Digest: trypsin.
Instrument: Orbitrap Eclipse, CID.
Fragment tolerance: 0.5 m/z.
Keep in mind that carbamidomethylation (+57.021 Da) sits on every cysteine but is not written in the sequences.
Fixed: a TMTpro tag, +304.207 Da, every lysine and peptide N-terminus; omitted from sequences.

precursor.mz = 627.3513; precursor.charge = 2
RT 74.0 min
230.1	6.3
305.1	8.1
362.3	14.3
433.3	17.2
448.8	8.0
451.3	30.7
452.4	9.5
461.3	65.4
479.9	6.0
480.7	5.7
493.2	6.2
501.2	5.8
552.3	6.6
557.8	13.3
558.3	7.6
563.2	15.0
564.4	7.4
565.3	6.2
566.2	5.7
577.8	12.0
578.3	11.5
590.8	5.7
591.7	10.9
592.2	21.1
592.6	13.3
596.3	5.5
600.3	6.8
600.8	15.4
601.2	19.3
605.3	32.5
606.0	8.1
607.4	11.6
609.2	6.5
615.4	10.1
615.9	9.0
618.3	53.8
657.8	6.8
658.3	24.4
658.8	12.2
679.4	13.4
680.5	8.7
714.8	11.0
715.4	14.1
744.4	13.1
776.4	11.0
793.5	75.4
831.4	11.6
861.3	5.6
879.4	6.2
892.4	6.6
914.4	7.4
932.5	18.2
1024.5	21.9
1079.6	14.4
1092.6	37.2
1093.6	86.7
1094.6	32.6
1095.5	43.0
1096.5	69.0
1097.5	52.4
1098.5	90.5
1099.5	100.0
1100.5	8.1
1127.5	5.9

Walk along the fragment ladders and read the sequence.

With a charge of 2+, the precursor at m/z 627.3513 amounts to 1252.688 Da as a neutral molecule.

From the N-terminus, the b series, with one proton (1.007) as its origin:
b1 362.3: +361.3 = G with the terminal +304.21
b2 461.3: +99.0 = V
b3 558.3: +97.0 = P
b4 744.4: +186.1 = W
b5 831.4: +87.0 = S
b6 932.5: +101.1 = T
b7 1079.6: +147.1 = F
From the end of the b ladder to the whole peptide (MH+, less water): 156.1 = R

Matched to GVPWSTFR, 1252.689 Da calc.

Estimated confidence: 99%
Peak assignments: {"793.5": "y6", "461.3": "b2", "618.3": "parent-H2O^2", "932.5": "b6", "433.3": "a2", "1079.6": "b7", "362.3": "b1", "679.4": "y5-NH3", "744.4": "b4", "831.4": "b5", "776.4": "y6-NH3", "305.1": "y2-NH3", "558.3": "b3", "914.4": "b6-H2O", "892.4": "y7", "493.2": "y4-NH3"}